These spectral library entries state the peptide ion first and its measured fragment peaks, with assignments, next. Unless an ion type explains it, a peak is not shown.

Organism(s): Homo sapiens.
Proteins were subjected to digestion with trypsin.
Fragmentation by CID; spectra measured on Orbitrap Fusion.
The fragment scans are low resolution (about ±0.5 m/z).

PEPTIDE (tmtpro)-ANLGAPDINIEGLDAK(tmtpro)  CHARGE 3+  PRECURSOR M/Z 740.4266
'451.34','100' "y1+" | '642.69','89' "b10++" | '731.54','65' "b5+"
'792.13','64' "b13++" | '885.21','61' "b15++" | '637.36','49' "y3+"
'849.63','44' "b14++" | '522.37','39' "y2+" | '828.62','33' "b6+"
'707.05','25' "b11++" | '807.51','25' "y5+" | '638.46','24' "y3+ M+1"
'1056.68','22' "b8+" | '936.58','21' "y6+" | '504.38','12' "y2-H2O+"
'1283.79','10' "b10+" | '452.31','10' "y1+ M+1" | '808.41','10' "y5+ M+1"
'876.17','9' "b15-H2O++" | '619.40','8' "y3-H2O+" | '1170.62','8' "b9+"
'1057.64','7' "b8+ M+1" | '603.43','7' "b3+"
P(correct): 0.99

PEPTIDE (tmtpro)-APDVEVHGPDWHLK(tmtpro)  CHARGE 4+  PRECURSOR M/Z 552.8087
'444.28','100' "y4++" | '661.35','98' "b10++" | '541.18','80' "y11+++"
'579.10','39' "y7++" | '451.36','33' "y1+" | '564.44','33' "y2+"
'588.37','30' "b3+" | '527.08','26' "b7++" | '647.31','23' "y8++"
'432.10','20' "y8+++" | '465.15','18' "y9+++" | '816.49','16' "b5+"
'915.56','13' "b6+" | '586.86','11' "b13+++" | '754.58','11' "b11++"
'589.38','10' "b3+ M+1" | '351.35','9' "y3++" | '565.36','9' "y2+ M+1"
'817.52','7' "b5+ M+1" | '452.42','6' "y1+ M+1" | '916.56','6' "b6+ M+1"
'687.52','6' "b4+" | '823.10','4' "b12++" | '376.30','3' "b1+"
P(correct): 0.99

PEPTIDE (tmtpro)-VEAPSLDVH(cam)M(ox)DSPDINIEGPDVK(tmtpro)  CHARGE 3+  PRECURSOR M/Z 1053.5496
'1170.89','100' "b18++" | '819.58','87' "y5+" | '1016.62','86' "b7+"
'936.20','82' "b14++" | '1500.98','76' "y11+" | '786.75','76' "b11++"
'1106.36','73' "b17++" | '992.73','73' "b15++" | '1354.88','69' "b22++"
'830.06','69' "b12++" | '1017.65','65' "b7+ M+1" | '451.38','61' "y1+"
'1175.68','57' "y8+" | '1199.35','52' "b19++" | '550.41','49' "y2+"
'1115.71','49' "b8+" | '948.56','48' "y6+" | '762.55','41' "y4+"
'1288.82','40' "y9+" | '919.47','38' "y22+++" | '930.58','35' "y6-H2O+"
'820.57','34' "y5+ M+1" | '1022.43','33' "y15++" | '1587.87','32' "y12+"
'604.38','32' "b3+" | '655.53','30' "b9++" | '1289.87','30' "y9+ M+1"
'1071.97','29' "y16++"
P(correct): 0.85